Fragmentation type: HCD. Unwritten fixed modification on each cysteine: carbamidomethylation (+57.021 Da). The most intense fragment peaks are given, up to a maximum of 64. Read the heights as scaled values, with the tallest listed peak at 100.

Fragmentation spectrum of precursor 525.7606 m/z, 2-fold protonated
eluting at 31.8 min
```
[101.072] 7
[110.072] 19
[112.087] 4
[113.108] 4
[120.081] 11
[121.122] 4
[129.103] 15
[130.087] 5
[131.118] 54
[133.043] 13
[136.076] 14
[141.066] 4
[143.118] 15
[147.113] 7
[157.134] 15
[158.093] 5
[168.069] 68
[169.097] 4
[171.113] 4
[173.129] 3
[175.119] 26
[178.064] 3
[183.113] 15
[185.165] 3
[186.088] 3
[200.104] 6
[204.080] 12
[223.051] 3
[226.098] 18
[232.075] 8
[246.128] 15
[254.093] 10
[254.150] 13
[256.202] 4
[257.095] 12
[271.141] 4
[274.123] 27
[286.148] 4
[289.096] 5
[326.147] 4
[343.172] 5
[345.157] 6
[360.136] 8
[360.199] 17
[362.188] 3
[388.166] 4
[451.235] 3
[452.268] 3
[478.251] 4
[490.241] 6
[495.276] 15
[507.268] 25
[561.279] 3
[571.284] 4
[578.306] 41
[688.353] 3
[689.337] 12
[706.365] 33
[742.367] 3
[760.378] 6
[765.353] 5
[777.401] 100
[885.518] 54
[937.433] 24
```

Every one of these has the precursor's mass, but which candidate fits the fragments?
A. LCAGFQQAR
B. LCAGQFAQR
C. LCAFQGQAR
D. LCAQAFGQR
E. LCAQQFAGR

Final answer: D, LCAQAFGQR. Matches among the b and y ions: 6 for A, 6 for B, 6 for C, 9 for D and 7 for E.

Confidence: 99%
Identified fragments:
immonium Q: 101.072
immonium R-NH3: 112.087
immonium F: 120.081
immonium C(cam): 133.043
y1-NH3: 158.093
y1: 175.119
int GQ: 186.088
int AQ: 200.104
int CA-CO: 204.080
int CA: 232.075
a2: 246.128
int AQA: 271.141
b2: 274.123
y2-NH3: 286.148
y3-NH3: 343.172
b3: 345.157
int CAQ: 360.136
y3: 360.199
y4-NH3: 490.241
y4: 507.268
y5-NH3: 561.279
y5: 578.306
y6-NH3: 689.337
y6: 706.365
y7-NH3: 760.378
y7: 777.401
y8: 937.433